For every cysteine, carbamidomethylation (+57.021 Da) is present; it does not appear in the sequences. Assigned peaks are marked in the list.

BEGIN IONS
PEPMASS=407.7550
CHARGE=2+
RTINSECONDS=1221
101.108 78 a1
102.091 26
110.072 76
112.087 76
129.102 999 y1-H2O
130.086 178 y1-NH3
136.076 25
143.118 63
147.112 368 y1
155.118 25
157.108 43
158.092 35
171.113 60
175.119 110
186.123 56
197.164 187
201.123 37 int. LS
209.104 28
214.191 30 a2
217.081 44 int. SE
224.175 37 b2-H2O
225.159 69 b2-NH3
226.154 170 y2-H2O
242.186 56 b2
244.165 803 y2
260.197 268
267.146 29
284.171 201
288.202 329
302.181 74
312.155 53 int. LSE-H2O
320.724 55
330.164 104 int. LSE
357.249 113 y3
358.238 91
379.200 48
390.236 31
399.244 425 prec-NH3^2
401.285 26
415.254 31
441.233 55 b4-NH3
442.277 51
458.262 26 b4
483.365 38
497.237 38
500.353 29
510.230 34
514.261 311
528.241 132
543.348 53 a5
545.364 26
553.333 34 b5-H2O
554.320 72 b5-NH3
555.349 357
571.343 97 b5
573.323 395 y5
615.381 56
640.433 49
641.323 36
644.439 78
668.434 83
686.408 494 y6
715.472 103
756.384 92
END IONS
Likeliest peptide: KLSELPK
Conf.: 85%
Not ruled out: KISELPK 10%
Theoretical neutral mass: 813.4960 Da
Precursor mass error: -0.7 ppm
Share of listed intensity explained: 58%
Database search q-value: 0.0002

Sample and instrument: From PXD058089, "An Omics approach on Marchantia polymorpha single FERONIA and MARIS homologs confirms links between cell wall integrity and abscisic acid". Derived from Marchantia polymorpha. Sample details: run type: fraction series; material: thallus with rhizoids; pooled conditions: Tak-1, Tak-2, Mpfer-1, Mpmri-1; extract: strong cation exchange fractionation; fraction: SCX fraction 8. Protease used: trypsin. Instrument: Q Exactive Plus; fragmentation: HCD.